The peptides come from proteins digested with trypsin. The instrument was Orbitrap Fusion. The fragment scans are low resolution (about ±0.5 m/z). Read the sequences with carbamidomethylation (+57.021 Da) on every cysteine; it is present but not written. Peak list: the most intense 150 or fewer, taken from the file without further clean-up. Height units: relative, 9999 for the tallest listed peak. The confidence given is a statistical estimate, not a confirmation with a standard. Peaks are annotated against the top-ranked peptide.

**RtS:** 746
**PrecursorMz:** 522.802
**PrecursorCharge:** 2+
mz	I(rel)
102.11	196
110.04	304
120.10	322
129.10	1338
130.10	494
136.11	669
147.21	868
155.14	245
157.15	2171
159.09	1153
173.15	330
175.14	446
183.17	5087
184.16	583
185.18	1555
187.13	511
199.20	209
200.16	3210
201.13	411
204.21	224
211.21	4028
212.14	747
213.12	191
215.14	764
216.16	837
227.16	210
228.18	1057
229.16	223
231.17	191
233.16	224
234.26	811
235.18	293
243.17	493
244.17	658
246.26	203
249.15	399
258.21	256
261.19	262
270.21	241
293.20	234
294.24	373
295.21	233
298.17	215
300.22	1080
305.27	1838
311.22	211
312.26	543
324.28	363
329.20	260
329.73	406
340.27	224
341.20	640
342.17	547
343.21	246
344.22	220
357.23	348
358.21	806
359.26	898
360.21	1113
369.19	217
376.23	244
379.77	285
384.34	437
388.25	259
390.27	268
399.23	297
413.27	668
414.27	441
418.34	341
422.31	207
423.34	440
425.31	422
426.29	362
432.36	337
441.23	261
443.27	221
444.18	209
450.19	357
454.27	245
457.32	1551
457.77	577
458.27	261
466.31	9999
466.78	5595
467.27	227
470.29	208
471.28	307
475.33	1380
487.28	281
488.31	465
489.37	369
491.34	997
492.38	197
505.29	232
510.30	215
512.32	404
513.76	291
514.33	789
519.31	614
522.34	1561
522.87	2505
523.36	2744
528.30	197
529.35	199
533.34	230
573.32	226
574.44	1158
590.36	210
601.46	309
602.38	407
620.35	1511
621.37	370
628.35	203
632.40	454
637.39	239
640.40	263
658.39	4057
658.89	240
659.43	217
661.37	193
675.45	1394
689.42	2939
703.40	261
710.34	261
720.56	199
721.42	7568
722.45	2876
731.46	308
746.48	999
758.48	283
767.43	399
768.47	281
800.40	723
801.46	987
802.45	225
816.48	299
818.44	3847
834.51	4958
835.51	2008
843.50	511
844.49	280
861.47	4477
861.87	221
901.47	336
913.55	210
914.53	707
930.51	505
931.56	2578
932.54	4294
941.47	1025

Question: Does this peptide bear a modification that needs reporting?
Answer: Nope.

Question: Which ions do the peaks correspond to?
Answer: 147.21 -> y(1) +K | 234.26 -> y(2) +S | 305.27 -> y(3) +A | 491.34 -> y(5) +SV | 620.35 -> y(6) +E | 721.42 -> y(7) +T | 834.51 -> y(8) +I | 931.56 -> y(9) +P | 466.31 -> y(9)^2+ | 211.21 -> b(2) +LP | 324.28 -> b(3) +I | 425.31 -> b(4) +T | 129.10 -> y(1)-H2O | 216.16 -> y(2)-H2O | 602.38 -> y(6)-H2O | 703.40 -> y(7)-H2O | 816.48 -> y(8)-H2O | 913.55 -> y(9)-H2O | 914.53 -> y(9)-NH3 | 457.32 -> y(9)-H2O^2+ | 183.17 -> a(2) | 492.38 -> y(5) M+1 | 621.37 -> y(6) M+1 | 835.51 -> y(8) M+1

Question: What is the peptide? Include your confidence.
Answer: LPITESVASK
Estimated probability: 99%